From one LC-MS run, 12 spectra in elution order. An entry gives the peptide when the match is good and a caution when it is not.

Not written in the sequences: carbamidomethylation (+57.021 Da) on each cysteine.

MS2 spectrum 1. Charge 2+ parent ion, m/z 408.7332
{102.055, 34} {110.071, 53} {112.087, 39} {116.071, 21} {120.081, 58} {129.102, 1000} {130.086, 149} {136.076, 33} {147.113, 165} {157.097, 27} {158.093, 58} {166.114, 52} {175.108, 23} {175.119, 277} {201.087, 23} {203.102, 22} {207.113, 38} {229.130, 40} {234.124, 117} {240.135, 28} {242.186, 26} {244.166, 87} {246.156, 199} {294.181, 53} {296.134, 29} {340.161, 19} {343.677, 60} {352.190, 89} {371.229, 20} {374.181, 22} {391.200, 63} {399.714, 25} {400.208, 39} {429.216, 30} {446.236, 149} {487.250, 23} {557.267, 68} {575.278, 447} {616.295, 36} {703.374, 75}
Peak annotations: 175.12 y1, 246.16 y2, 446.24 y4, 575.28 y5, 703.37 y6, 352.19 y6²⁺, 242.19 b2, 371.23 b3, 158.09 y1-NH3, 229.13 y2-NH3, 557.27 y5-H2O, 343.68 y6-NH3²⁺, 201.09 EA internal, 102.06 imm E, 112.09 imm R-NH3
Suggested sequence: LKEAEAR (more likely than not)

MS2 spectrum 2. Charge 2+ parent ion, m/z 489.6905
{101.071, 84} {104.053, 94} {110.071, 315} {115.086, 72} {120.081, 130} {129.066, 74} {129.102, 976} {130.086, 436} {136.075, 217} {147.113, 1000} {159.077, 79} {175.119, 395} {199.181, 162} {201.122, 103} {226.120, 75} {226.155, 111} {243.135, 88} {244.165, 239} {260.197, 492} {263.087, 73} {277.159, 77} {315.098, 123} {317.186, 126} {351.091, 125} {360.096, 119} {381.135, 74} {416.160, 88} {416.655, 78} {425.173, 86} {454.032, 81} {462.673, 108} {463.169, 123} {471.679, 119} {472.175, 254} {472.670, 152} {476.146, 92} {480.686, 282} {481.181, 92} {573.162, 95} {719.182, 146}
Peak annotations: nothing assigned
Suggested sequence: no peptide assigned

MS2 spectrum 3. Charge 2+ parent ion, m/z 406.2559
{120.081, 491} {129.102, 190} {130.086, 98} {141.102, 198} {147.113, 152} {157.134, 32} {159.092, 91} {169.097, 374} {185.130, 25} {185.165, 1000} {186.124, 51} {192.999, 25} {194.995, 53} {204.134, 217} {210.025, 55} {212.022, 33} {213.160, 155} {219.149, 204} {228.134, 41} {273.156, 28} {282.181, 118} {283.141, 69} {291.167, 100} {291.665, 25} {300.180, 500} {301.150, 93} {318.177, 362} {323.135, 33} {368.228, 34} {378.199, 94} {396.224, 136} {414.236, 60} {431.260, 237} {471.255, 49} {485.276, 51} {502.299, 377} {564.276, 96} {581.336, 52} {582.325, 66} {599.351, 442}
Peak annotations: 147.11 y1, 204.13 y2, 318.18 y3, 431.26 y4, 502.30 y5, 599.35 y6, 300.18 y6²⁺, 213.16 b2, 129.10 y1-H2O, 130.09 y1-NH3, 186.12 y2-H2O, 301.15 y3-NH3, 414.24 y4-NH3, 485.28 y5-NH3, 582.33 y6-NH3, 291.67 y6-NH3²⁺, 185.17 a2, 141.10 PA-CO internal, 157.13 AL-CO internal, 169.10 PA internal, 185.13 AL internal, 228.13 LN internal, 282.18 IPA internal, 396.22 PALN internal
Suggested sequence: VIPALNGK (almost certain)

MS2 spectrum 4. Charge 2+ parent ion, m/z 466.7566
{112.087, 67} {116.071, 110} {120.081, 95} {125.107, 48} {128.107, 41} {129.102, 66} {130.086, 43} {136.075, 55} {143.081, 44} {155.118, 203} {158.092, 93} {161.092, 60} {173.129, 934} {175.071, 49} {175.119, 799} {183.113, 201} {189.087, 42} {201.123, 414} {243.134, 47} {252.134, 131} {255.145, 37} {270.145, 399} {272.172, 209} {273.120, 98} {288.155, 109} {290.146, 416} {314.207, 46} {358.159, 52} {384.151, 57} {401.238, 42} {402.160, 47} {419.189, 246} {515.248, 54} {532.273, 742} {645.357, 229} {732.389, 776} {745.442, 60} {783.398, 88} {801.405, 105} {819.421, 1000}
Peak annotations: 175.12 y1, 419.19 y3, 532.27 y4, 645.36 y5, 732.39 y6, 201.12 b2, 288.16 b3, 401.24 b4, 158.09 y1-NH3, 402.16 y3-NH3, 515.25 y4-NH3, 183.11 b2-H2O, 270.15 b3-H2O, 173.13 a2, 314.21 LSL internal, 358.16 LDE internal, 112.09 imm R-NH3
Suggested sequence: SLSLLDER (about even); SISLLDER (about even)
I/L variants: identical fragment masses.

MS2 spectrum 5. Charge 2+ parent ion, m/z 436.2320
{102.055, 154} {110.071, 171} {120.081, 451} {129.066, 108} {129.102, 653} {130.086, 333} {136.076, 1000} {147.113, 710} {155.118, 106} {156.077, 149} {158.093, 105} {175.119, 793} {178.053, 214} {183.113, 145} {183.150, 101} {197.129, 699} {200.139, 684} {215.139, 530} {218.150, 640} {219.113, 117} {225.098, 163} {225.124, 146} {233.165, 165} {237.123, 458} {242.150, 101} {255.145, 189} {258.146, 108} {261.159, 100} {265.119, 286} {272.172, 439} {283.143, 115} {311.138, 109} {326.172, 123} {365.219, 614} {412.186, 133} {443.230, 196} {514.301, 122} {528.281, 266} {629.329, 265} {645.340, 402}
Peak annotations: nothing assigned
Suggested sequence: unknown

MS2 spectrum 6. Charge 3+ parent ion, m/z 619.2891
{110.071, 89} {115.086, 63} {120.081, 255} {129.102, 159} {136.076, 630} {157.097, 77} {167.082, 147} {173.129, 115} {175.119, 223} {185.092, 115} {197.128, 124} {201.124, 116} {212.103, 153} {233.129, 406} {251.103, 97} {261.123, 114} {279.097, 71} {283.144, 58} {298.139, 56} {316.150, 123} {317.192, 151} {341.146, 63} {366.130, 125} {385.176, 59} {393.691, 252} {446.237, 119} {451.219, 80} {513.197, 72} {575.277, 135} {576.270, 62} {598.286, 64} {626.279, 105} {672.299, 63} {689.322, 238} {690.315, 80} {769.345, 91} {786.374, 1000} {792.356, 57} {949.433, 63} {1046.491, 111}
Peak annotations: 175.12 y1, 317.19 y3, 446.24 y4, 575.28 y5, 689.32 y6, 786.37 y7, 393.69 y7²⁺, 949.43 y8, 1046.49 y9, 201.12 b2, 316.15 b3, 626.28 b5, 672.30 y6-NH3, 769.35 y7-NH3, 385.18 y7-NH3²⁺, 298.14 b3-H2O, 792.36 b7-H2O, 173.13 a2, 598.29 a5, 157.10 PS-CO internal, 167.08 PS-H2O internal, 185.09 PS internal, 212.10 PN internal, 233.13 PY-CO internal, 251.10 DY-CO internal, 261.12 PY internal, 279.10 DY internal, 341.15 PNE internal, 366.13 SDY internal, 513.20 SDYF internal, 120.08 imm F, 136.08 imm Y
Suggested sequence: LSDYFPSPYPNEEAAR (almost certain)

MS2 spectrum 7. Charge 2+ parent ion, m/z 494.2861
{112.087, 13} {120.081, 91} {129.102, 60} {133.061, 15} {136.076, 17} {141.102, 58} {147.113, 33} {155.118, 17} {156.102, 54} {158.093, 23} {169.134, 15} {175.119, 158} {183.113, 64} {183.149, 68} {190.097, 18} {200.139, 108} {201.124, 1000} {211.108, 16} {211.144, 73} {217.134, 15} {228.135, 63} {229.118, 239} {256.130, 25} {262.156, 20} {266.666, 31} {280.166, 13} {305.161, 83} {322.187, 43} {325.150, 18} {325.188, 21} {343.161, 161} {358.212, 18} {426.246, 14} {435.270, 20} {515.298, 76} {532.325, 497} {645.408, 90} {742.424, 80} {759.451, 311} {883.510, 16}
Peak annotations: 175.12 y1, 322.19 y2, 435.27 y3, 532.33 y4, 266.67 y4²⁺, 645.41 y5, 759.45 y6, 229.12 b2, 343.16 b3, 158.09 y1-NH3, 305.16 y2-NH3, 515.30 y4-NH3, 742.42 y6-NH3, 211.11 b2-H2O, 325.15 b3-H2O, 201.12 a2, 183.15 LP-CO internal, 200.14 IN-CO internal, 211.14 LP internal, 228.14 IN internal, 325.19 NLP internal, 358.21 PIF internal, 112.09 imm R-NH3, 120.08 imm F
Suggested sequence: DINLPIFR (almost certain)

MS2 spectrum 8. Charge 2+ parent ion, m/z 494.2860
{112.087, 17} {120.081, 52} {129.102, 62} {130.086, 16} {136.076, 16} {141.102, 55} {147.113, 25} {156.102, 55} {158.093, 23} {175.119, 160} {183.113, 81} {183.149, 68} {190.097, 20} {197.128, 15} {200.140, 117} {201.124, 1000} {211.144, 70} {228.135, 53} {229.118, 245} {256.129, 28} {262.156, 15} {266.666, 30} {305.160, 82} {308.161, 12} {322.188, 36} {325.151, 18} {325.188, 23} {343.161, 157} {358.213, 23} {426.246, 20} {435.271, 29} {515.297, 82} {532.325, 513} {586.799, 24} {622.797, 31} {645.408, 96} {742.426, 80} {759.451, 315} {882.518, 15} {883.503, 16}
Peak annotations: 175.12 y1, 322.19 y2, 435.27 y3, 532.33 y4, 266.67 y4²⁺, 645.41 y5, 759.45 y6, 229.12 b2, 343.16 b3, 158.09 y1-NH3, 305.16 y2-NH3, 515.30 y4-NH3, 742.43 y6-NH3, 325.15 b3-H2O, 201.12 a2, 183.15 LP-CO internal, 200.14 IN-CO internal, 211.14 LP internal, 228.14 IN internal, 325.19 NLP internal, 358.21 PIF internal, 112.09 imm R-NH3, 120.08 imm F
Suggested sequence: DINLPIFR (almost certain)

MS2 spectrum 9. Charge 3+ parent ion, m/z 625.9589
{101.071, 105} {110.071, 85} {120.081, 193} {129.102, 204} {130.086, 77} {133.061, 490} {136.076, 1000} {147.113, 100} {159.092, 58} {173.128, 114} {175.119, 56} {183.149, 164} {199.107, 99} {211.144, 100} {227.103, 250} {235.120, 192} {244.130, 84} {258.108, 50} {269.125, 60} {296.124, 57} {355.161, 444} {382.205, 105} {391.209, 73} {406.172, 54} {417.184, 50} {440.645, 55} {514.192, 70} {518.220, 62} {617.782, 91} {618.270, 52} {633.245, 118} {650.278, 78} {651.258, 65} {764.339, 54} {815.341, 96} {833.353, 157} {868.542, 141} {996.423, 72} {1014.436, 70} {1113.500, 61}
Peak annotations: 133.06 y1, 296.12 y2, 650.28 y5, 235.12 b2, 651.26 b5, 764.34 b6, 1014.44 b8, 1113.50 b9, 406.17 y3-H2O, 518.22 b4-H2O, 633.25 b5-H2O, 833.35 b7-H2O, 417.18 b7-H2O²⁺, 996.42 b8-H2O, 183.15 IP-CO internal, 199.11 PE-CO internal, 211.14 IP internal, 227.10 PE internal, 258.11 EQ internal, 355.16 PEQ internal, 514.19 PWDD internal, 101.07 imm Q, 110.07 imm H, 136.08 imm Y, 159.09 imm W
Suggested sequence: HPWDDISYVIPEQYN (almost certain)

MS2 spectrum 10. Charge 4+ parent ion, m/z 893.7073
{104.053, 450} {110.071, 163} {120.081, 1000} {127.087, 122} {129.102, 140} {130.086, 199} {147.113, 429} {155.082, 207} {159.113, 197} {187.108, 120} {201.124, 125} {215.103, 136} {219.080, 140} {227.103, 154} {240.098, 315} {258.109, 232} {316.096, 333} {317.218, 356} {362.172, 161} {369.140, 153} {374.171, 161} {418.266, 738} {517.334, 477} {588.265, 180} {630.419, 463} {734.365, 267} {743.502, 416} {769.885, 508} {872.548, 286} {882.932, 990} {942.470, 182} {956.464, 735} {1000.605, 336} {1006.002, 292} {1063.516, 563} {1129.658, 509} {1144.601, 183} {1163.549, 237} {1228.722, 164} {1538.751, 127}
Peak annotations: 147.11 y1, 317.22 y3, 159.11 y3²⁺, 418.27 y4, 517.33 y5, 630.42 y6, 743.50 y7, 872.55 y8, 1000.61 y9, 1228.72 y11, 155.08 b2, 1144.60 b11, 734.37 b14²⁺, 1538.75 b15, 769.89 b15²⁺, 882.93 b17²⁺, 956.46 b18²⁺, 1006.00 b19²⁺, 1063.52 b20²⁺, 129.10 y1-H2O, 130.09 y1-NH3, 201.12 y4-NH3²⁺, 942.47 b9-H2O, 1163.55 b22-H2O²⁺, 127.09 a2, 187.11 SV internal, 215.10 VD internal, 219.08 MS internal, 227.10 PE internal, 240.10 EQ-H2O internal, 258.11 EQ internal, 362.17 FVD internal, 374.17 PEF internal, 588.27 PEFVD internal, 104.05 imm M, 110.07 imm H, 120.08 imm F
Suggested sequence: GPINTDKYAAIHADAPEFVDMSVEQEILVTGIK (almost certain)

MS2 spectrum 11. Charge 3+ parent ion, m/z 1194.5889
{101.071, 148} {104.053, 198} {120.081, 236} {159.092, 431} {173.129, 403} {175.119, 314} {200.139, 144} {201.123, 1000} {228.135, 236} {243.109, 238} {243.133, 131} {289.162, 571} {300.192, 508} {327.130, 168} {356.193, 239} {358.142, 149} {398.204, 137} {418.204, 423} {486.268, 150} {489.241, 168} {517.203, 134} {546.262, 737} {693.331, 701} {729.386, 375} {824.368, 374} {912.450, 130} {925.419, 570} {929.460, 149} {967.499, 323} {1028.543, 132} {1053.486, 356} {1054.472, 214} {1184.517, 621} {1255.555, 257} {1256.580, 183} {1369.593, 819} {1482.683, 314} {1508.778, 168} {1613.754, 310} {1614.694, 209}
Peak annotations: nothing assigned
Suggested sequence: unidentified

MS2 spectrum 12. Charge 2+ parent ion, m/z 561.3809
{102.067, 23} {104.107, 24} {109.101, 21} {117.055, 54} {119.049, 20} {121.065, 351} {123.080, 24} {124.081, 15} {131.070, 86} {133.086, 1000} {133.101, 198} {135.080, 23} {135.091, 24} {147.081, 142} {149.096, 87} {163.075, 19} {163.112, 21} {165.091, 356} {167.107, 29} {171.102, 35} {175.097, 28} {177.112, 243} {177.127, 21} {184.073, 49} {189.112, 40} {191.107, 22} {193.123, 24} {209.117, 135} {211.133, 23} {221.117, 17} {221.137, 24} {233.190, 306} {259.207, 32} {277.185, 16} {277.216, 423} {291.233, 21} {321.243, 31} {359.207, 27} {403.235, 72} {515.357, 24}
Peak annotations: nothing assigned
Suggested sequence: no confident match

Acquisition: Protein cleavage by trypsin. These are HCD spectra acquired on Q Exactive Plus.